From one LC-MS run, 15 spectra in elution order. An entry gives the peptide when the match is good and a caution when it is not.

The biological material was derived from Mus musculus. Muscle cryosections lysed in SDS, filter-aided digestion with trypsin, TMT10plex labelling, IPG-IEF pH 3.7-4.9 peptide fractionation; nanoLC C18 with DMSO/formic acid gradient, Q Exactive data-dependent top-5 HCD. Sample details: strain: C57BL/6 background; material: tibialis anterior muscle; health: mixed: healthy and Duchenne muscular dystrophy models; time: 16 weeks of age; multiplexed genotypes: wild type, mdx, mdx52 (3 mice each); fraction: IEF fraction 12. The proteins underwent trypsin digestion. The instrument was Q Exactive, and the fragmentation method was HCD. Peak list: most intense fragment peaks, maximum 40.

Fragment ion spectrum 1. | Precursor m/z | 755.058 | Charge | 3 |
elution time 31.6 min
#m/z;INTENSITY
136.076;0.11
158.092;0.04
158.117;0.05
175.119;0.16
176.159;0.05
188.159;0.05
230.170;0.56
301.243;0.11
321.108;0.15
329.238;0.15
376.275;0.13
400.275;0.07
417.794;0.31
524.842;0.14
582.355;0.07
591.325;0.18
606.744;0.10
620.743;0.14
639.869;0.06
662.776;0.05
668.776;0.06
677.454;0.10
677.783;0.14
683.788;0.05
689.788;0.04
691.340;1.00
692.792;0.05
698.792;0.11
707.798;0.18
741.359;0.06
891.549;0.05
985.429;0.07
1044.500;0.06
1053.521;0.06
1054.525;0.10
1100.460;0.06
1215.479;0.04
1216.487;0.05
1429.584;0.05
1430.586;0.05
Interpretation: (+229.16)-VAED(-18.01)DEDDDVDTK(+229.16)K(+229.16) (low, 40%) or (+229.16)-VAEDD(-18.01)EDDDVDTK(+229.16)K(+229.16) (low, 40%) or (+229.16)-VAE(-18.01)DDEDDDVDTK(+229.16)K(+229.16) (very low, 5%)
Neutral mass: 2262.152 Da
Peak labels (top candidate): 230.170 = whole tag | 301.243 = a1+ | 329.238 = b1+ | 376.275 = y1+ | 400.275 = b2+ | 417.794 = y3++ | 524.842 = y5++ | 582.355 = y6++ | 639.869 = y7++ | 741.359 = b5+ | 985.429 = b7+ | 1100.460 = b8+ | 1215.479 = b9+ | 1216.487 = b9+ isotope | 1429.584 = b11+ | 1430.586 = b11+ isotope

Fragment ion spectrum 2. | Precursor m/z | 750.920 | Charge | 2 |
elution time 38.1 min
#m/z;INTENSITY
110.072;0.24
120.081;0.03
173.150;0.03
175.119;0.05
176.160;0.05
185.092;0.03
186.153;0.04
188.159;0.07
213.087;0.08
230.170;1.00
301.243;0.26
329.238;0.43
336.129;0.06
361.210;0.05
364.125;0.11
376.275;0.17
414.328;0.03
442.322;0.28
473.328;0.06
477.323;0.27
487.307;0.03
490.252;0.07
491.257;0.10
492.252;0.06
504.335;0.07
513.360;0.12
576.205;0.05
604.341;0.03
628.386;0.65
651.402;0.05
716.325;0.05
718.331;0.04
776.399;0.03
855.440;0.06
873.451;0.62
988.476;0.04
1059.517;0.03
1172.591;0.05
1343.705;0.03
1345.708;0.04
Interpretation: (+229.16)-VLADPSD(-18.01)DTK(+229.16) (very low, 35%) or (+229.16)-VLADPSDD(-18.01)TK(+229.16) (very low, 35%) or (+229.16)-VLADPS(-18.01)DDTK(+229.16) (very low, 15%)
Protein match: Plectin (Plec, Q9QXS1); Location: 3645-3654; Taxon: Mus musculus; Neutral mass: 1499.825 Da
Peak labels (top candidate): 185.092 = int(PS) | 213.087 = int(DP) | 230.170 = whole tag | 301.243 = a1+ | 329.238 = b1+ | 376.275 = y1+ | 414.328 = a2+ | 442.322 = b2+ | 477.323 = y2+ | 513.360 = b3+ | 628.386 = b4+ | 776.399 = y5+ | 855.440 = y6-H2O+ | 873.451 = y6+ | 988.476 = y7+ | 1059.517 = y8+ | 1172.591 = y9+

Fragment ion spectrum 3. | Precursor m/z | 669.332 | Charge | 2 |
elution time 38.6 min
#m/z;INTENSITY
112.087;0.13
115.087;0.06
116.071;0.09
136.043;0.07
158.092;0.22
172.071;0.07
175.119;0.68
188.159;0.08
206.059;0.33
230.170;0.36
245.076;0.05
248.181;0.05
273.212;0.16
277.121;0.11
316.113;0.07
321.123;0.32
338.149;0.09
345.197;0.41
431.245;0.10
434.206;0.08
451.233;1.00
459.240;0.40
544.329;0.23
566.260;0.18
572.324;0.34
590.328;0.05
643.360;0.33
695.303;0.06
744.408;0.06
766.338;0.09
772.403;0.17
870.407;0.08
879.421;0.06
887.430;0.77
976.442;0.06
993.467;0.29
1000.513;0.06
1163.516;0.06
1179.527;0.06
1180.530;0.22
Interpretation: (+229.16)-DNLAEDIM(+31.99)R (fairly high, 90%)
Protein match: Vimentin (Vim, P20152); Location: 176-184; Taxon: Mus musculus; Neutral mass: 1336.649 Da; Stretches of unproven order: none
Peak labels: 112.087 = immonium R-NH3 | 158.092 = y1-NH3+ | 175.119 = y1+ | 230.170 = whole tag | 245.076 = int(ED) | 277.121 = int(IM(+31.99)) | 316.113 = int(AED) | 321.123 = y2-NH3+ | 338.149 = y2+ | 345.197 = b1+ | 431.245 = a2+ | 434.206 = y3-NH3+ | 451.233 = y3+ | 459.240 = b2+ | 544.329 = a3+ | 566.260 = y4+ | 572.324 = b3+ | 643.360 = b4+ | 695.303 = y5+ | 744.408 = a5+ | 766.338 = y6+ | 772.403 = b5+ | 870.407 = b6-NH3+ | 879.421 = y7+ | 887.430 = b6+ | 976.442 = y8-NH3+ | 993.467 = y8+ | 1000.513 = b7+

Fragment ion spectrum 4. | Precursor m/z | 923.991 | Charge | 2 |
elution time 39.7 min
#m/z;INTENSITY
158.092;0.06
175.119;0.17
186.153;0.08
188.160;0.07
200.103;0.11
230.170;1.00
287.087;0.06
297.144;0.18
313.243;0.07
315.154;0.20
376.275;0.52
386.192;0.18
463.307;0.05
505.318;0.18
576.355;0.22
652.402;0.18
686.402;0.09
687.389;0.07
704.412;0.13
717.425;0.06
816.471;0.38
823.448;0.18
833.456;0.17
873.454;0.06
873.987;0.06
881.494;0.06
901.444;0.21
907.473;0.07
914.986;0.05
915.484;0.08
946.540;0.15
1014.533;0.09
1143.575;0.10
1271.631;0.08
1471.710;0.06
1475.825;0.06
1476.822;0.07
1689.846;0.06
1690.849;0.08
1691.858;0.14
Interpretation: (+229.16)-DAQEK(+100.02)LEQAEK(+229.16) (fairly high, 85%)
Protein match: Tropomyosin beta chain (Tpm2, P58774); Location: 66-76; Taxon: Mus musculus; Neutral mass: 1845.967 Da; Stretches of unproven order: D1-K5
Peak labels: 230.170 = whole tag | 376.275 = y1+ | 505.318 = y2+ | 576.355 = y3+ | 686.402 = y4-H2O+ | 687.389 = y4-NH3+ | 704.412 = y4+ | 833.456 = y5+ | 873.454 = a5+ | 901.444 = b5+ | 914.986 = precursor-H2O++ | 915.484 = precursor-NH3++ | 946.540 = y6+ | 1014.533 = b6+ | 1143.575 = b7+ | 1271.631 = b8+ | 1471.710 = b10+

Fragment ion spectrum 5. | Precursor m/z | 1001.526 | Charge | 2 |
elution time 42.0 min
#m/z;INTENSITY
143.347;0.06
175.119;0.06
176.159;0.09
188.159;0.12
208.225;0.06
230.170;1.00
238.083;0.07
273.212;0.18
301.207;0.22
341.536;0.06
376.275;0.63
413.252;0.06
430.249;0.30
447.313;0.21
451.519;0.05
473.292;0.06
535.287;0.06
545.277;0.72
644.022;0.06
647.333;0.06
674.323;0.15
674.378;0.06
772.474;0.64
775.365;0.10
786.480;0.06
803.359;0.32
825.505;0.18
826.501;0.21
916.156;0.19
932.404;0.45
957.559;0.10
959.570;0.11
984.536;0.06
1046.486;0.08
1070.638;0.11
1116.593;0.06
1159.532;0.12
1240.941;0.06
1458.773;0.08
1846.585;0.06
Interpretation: (+229.16)-AEDEEEINAELT(-18.01)AK(+229.16) (low, 45%) or (+229.16)-AEDEEEINAE(-18.01)LTAK(+229.16) (low, 45%)
Neutral mass: 2001.037 Da
Peak labels (top candidate): 230.170 = whole tag | 273.212 = a1+ | 301.207 = b1+ | 376.275 = y1+ | 430.249 = b2+ | 447.313 = y2+ | 545.277 = b3+ | 674.323 = b4+ | 772.474 = y5+ | 775.365 = a5+ | 803.359 = b5+ | 825.505 = y6-H2O+ | 932.404 = b6+ | 957.559 = y7+ | 1070.638 = y8+ | 1159.532 = b8+

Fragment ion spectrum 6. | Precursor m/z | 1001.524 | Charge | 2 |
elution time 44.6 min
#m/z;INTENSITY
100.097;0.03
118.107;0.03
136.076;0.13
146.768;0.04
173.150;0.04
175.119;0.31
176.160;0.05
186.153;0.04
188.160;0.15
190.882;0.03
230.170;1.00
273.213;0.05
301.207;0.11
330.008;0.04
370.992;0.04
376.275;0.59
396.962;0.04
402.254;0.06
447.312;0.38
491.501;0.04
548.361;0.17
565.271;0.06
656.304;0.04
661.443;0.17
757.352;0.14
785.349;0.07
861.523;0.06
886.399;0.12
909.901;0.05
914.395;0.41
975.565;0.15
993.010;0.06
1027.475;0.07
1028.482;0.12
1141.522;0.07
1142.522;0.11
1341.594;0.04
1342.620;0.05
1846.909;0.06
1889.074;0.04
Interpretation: (+229.16)-AED(-18.01)EEEINAELTAK(+229.16) (medium, 70%) or (+229.16)-AE(-18.01)DEEEINAELTAK(+229.16) (very low, 10%) or (+229.16)-AEDE(-18.01)EEINAELTAK(+229.16) (very low, 10%)
Neutral mass: 2001.033 Da
Peak labels (top candidate): 230.170 = whole tag | 273.213 = a1+ | 301.207 = b1+ | 376.275 = y1+ | 402.254 = a2+ | 447.312 = y2+ | 548.361 = y3+ | 656.304 = b4+ | 661.443 = y4+ | 757.352 = a5+ | 785.349 = b5+ | 861.523 = y6+ | 886.399 = a6+ | 914.395 = b6+ | 975.565 = y7+ | 993.010 = precursor-NH3++ | 1027.475 = b7+ | 1141.522 = b8+ | 1341.594 = b10+

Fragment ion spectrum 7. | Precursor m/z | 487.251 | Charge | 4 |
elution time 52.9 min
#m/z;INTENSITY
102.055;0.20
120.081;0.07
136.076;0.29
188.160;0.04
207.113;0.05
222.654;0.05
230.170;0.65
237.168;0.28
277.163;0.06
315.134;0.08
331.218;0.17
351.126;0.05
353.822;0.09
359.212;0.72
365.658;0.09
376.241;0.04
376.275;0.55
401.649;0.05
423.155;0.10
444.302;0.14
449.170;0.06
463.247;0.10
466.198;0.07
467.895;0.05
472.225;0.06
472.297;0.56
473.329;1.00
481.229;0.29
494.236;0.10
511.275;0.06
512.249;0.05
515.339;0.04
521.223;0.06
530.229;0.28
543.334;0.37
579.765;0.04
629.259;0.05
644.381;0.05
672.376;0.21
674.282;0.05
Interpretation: (+229.16)-EIAEAYDVLSDPK(+229.16) with a calcium ion in place of two protons (+37.947 Da); the site is not settled (fairly high, 90%)
Protein match: DnaJ homolog subfamily B member 5 (Dnajb5, O89114); Location: 47-59; Taxon: Mus musculus; Neutral mass: 1944.975 Da
Peak labels: 102.055 = immonium E | 136.076 = immonium Y | 230.170 = whole tag | 237.168 = y2++ | 331.218 = a1+ | 359.212 = b1+ | 376.275 = y1+ | 444.302 = a2+ | 463.247 = y6++ | 472.297 = b2+ | 473.329 = y2+ | 512.249 = y7-NH3++ | 515.339 = a3+ | 543.334 = b3+ | 644.381 = a4+ | 672.376 = b4+

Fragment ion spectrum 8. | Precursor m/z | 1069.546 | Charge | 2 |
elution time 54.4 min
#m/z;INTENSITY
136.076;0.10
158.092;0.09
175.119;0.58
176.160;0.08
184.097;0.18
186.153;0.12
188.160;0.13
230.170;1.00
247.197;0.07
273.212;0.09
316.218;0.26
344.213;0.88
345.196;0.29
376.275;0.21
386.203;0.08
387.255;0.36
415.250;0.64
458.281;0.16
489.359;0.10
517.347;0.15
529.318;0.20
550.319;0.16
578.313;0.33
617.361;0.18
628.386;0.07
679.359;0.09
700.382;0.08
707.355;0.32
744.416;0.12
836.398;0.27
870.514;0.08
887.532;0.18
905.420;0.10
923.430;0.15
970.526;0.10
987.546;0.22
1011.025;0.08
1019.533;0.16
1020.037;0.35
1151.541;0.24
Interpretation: (+229.16)-NAYEESLDQLETLK(+100.02)R (fairly high, 90%)
Neutral mass: 2137.077 Da; Stretches of unproven order: L7-D8, Q9-E11, T12-K14
Peak labels: 136.076 = immonium Y | 158.092 = y1-NH3+ | 175.119 = y1+ | 230.170 = whole tag | 316.218 = a1+ | 344.213 = b1+ | 386.203 = y2-NH3+ | 387.255 = a2+ | 415.250 = b2+ | 550.319 = a3+ | 578.313 = b3+ | 617.361 = y4+ | 679.359 = a4+ | 707.355 = b4+ | 836.398 = b5+ | 905.420 = b6-H2O+ | 923.430 = b6+ | 970.526 = y7-NH3+ | 987.546 = y7+ | 1151.541 = b8+

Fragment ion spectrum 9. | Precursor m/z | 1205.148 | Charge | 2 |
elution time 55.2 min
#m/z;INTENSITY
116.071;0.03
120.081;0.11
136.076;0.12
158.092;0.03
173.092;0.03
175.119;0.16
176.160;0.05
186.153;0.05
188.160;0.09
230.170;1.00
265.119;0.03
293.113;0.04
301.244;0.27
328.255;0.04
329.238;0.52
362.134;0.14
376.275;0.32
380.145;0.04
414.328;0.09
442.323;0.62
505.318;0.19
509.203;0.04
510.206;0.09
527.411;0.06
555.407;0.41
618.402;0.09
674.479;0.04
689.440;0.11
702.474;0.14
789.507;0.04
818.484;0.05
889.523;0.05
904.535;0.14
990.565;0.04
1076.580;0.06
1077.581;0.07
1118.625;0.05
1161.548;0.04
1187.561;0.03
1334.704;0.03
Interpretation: (+229.16)-VLLFSDGN(+0.98)SQGATAEAIEK(+229.16) (medium, 80%) or (+229.16)-VLLFSDGNSQ(+0.98)GATAEAIEK(+229.16) (very low, 15%)
Protein match: Collagen alpha-1(VI) chain (Col6a1, Q04857); Location: 936-954; Taxon: Mus musculus; Neutral mass: 2408.281 Da
Peak labels (top candidate): 120.081 = immonium F | 173.092 = int(AT) | 230.170 = whole tag | 301.244 = a1+ | 329.238 = b1+ | 376.275 = y1+ | 414.328 = a2+ | 442.323 = b2+ | 505.318 = y2+ | 527.411 = a3+ | 555.407 = b3+ | 618.402 = y3+ | 674.479 = a4+ | 689.440 = y4+ | 702.474 = b4+ | 789.507 = b5+ | 818.484 = y5+ | 889.523 = y6+ | 904.535 = b6+ | 990.565 = y7+ | 1076.580 = b8+ | 1077.581 = b8+ isotope | 1118.625 = y9+

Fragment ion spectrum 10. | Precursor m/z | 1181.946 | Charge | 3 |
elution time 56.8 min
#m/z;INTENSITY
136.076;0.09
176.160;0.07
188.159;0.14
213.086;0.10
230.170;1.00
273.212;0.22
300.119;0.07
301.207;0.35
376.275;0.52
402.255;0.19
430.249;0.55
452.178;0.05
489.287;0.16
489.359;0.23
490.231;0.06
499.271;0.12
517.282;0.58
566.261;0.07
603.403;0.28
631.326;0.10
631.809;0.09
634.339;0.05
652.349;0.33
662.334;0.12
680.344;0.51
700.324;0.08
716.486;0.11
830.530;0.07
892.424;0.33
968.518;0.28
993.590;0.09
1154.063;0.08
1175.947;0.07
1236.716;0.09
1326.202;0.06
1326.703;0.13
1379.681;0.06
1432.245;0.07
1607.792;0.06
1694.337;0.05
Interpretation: (+229.16)-AESAEDFPMLFRQVQ(+0.98)SEIPGSPIFLM(+15.99)K(+229.16) via the M+1 peak (very low, 15%) or (+229.16)-AESAEDFPMLFRQ(+0.98)VQSEIPGSPIFLM(+15.99)K(+229.16) via the M+1 peak (very low, 15%) or (+229.16)-AESAEDFPMLFRQVQSEIPGSPIFLM(+15.99)K(+229.16) via the M+2 peak (very low, 5%)
Neutral mass: 3542.816 Da (M+1 peak)
Peak labels (top candidate): 230.170 = whole tag | 273.212 = a1+ | 301.207 = b1+ | 376.275 = y1+ | 402.255 = a2+ | 430.249 = b2+ | 489.287 = a3+ | 499.271 = b3-H2O+ | 517.282 = b3+ | 993.590 = y6+ | 1175.947 = precursor-NH3+++

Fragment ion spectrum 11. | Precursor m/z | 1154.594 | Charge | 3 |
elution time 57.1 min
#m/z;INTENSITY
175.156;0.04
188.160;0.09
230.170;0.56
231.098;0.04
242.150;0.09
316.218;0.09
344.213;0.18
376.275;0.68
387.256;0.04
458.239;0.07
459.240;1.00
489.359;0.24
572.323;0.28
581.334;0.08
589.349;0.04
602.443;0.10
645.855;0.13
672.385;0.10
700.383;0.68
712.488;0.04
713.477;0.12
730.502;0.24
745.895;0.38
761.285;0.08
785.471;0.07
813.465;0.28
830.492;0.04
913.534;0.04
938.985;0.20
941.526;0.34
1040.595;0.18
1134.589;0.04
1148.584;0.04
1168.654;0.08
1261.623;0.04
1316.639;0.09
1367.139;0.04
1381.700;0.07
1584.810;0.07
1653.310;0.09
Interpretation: (+229.16)-NDLQLQVQSEADSLADAEERC(+57.02)EQLIK(+229.16) via the M+1 peak (fairly high, 90%)
Protein match: Myosin-8 (Myh8, P13542); Location: 888-913; Taxon: Mus musculus; Neutral mass: 3460.760 Da (M+1 peak); Stretches of unproven order: S9-E22
Peak labels: 230.170 = whole tag | 242.150 = int(LQ) | 316.218 = a1+ | 344.213 = b1+ | 376.275 = y1+ | 459.240 = b2+ | 489.359 = y2+ | 572.323 = b3+ | 602.443 = y3+ | 672.385 = a4+ | 700.383 = b4+ | 712.488 = y4-H2O+ | 713.477 = y4-NH3+ | 730.502 = y4+ | 785.471 = a5+ | 813.465 = b5+ | 913.534 = a6+ | 941.526 = b6+ | 1040.595 = b7+ | 1148.584 = precursor-NH3+++ | 1168.654 = b8+

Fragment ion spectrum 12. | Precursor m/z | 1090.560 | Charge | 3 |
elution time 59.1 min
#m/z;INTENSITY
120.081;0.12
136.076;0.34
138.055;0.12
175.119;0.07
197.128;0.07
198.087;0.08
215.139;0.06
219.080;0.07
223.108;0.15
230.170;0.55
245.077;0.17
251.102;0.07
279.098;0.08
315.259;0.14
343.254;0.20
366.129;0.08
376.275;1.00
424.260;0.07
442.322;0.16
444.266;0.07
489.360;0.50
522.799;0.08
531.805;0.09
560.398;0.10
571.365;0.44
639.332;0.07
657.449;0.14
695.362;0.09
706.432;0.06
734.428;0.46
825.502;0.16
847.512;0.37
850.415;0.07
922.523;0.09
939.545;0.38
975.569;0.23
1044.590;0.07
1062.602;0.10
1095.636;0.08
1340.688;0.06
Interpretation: (+229.16)-IVEYLQSYDEITAM(+15.99)TGDGVND(-18.01)APALK(+229.16) (fairly high, 90%)
Protein match: Sarcoplasmic/endoplasmic reticulum calcium ATPase 1 (Atp2a1, Q8R429); Location: 687-712; Taxon: Mus musculus; Neutral mass: 3268.658 Da; Stretches of unproven order: Y8-D9, E10-D17, G18-V19, D21-A22
Peak labels: 136.076 = immonium Y | 197.128 = int(IT-H2O) | 215.139 = int(IT) | 219.080 = int(AM(+15.99)) | 223.108 = int(SY-CO) | 230.170 = whole tag | 245.077 = int(DE) | 251.102 = int(SY) | 279.098 = int(YD) | 315.259 = a1+ | 343.254 = b1+ | 366.129 = int(SYD) | 376.275 = y1+ | 442.322 = b2+ | 489.360 = y2+ | 560.398 = y3+ | 571.365 = b3+ | 657.449 = y4+ | 706.432 = a4+ | 734.428 = b4+ | 825.502 = y6+ | 847.512 = b5+ | 922.523 = y7-NH3+ | 939.545 = y7+ | 975.569 = b6+ | 1044.590 = b7-H2O+ | 1062.602 = b7+ | 1095.636 = y9+ | 1340.688 = b9+

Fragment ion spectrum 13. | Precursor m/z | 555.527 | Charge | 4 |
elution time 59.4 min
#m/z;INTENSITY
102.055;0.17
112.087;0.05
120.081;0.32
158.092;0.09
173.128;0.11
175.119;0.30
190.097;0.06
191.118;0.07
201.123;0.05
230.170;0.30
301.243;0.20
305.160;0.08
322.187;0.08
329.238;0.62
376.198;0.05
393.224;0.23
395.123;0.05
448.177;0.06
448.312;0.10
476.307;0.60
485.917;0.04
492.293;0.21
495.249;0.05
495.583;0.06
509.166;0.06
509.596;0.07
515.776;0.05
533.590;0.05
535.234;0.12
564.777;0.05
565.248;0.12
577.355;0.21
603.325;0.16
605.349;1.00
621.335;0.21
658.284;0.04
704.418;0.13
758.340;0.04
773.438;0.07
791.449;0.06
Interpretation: (+229.16)-VFEVSLADLQNDEVAFR plus a calcium ion in place of two protons (+37.947 Da), site not determined (fairly high, 90%)
Neutral mass: 2218.079 Da
Peak labels: 102.055 = immonium E | 112.087 = immonium R-NH3 | 120.081 = immonium F | 158.092 = y1-NH3+ | 173.128 = int(SL-CO) | 175.119 = y1+ | 201.123 = int(SL) | 230.170 = whole tag | 301.243 = a1+ | 305.160 = y2-NH3+ | 322.187 = y2+ | 329.238 = b1+ | 376.198 = y3-NH3+ | 393.224 = y3+ | 395.123 = int(D(+37.95)LQ) | 448.312 = a2+ | 476.307 = b2+ | 492.293 = y4+ | 509.166 = int(D(+37.95)LQN) | 577.355 = a3+ | 603.325 = y5-H2O+ | 605.349 = b3+ | 621.335 = y5+ | 658.284 = y11++ | 704.418 = b4+ | 758.340 = y13++ | 773.438 = b5-H2O+ | 791.449 = b5+

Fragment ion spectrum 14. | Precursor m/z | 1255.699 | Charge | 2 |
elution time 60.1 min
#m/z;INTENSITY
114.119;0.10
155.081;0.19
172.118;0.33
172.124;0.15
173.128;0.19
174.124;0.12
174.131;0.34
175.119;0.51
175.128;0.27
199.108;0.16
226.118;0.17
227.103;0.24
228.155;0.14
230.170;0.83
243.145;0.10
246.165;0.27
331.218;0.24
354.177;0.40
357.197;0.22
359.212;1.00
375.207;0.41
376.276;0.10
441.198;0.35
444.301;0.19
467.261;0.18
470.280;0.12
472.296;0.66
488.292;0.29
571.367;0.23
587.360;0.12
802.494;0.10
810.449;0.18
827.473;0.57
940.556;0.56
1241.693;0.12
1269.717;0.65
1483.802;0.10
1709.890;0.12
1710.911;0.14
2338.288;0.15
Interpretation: (+229.16)-ELVITP(+15.99)EVDLSEIPGAQISVR (very low, 30%)
Neutral mass: 2509.383 Da
Peak labels: 155.081 = int(PG) | 175.119 = y1+ | 226.118 = int(PGA) | 230.170 = whole tag | 331.218 = a1+ | 354.177 = int(PGAQ) | 359.212 = b1+ | 444.301 = a2+ | 467.261 = int(PGAQI) | 472.296 = b2+ | 571.367 = b3+ | 810.449 = y8-NH3+ | 827.473 = y8+ | 940.556 = y9+ | 1241.693 = b9+ | 1269.717 = y12+ | 1483.802 = y14+

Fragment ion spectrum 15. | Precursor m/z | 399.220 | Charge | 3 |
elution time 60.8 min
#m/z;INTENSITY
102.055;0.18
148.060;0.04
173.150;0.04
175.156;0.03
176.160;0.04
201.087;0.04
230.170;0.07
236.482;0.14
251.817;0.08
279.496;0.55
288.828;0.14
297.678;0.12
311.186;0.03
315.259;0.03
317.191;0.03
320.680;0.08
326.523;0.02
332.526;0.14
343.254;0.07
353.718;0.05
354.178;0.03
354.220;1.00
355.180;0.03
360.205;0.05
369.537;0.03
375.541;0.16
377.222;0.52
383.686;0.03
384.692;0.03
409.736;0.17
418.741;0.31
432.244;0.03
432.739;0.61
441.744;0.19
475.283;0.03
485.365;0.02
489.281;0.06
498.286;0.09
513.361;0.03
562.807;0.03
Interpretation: no reliable match
Neutral mass: 1194.638 Da